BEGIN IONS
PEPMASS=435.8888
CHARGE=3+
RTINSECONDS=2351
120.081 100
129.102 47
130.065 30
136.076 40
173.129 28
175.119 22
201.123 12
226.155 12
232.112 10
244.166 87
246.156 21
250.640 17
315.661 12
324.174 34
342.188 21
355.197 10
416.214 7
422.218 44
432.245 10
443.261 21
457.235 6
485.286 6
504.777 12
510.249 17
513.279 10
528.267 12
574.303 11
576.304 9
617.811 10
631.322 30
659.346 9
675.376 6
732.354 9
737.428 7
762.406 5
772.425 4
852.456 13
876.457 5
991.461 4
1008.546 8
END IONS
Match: ANRWFGMAQPK, probability 99%
Elemental formula: C59H88N18O14S
Precursor mass error: -0.2 ppm
Share of listed intensity explained: 52%
Bonds covered: 7 of 10
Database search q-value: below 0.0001
Protein: SURP and G-patch domain-containing protein 1 (Sugp1, Q8CH02)
Taxon: Mus musculus
Neutral mass: 1304.645 Da
Stretches of unproven order: N2-R3, A8-Q9, P10-K11
Annotation: 244.166 y2; 443.261 y4; 574.303 y5; 631.322 y6; 617.811 y10²⁺; 342.188 b3; 528.267 b4; 732.354 b6; 129.102 y1-H2O; 226.155 y2-H2O; 355.197 y3-NH3; 324.174 b3-H2O; 120.081 imm. F

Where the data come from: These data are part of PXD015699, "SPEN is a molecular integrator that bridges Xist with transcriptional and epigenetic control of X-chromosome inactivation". Organism: Mus musculus. Conditions of this sample: material: nuclear extract; extract: GFP-trap immunoprecipitate. Enzyme used for proteolysis: trypsin. The mass spectrometer used was Q Exactive HF-X, with HCD as the fragmentation method.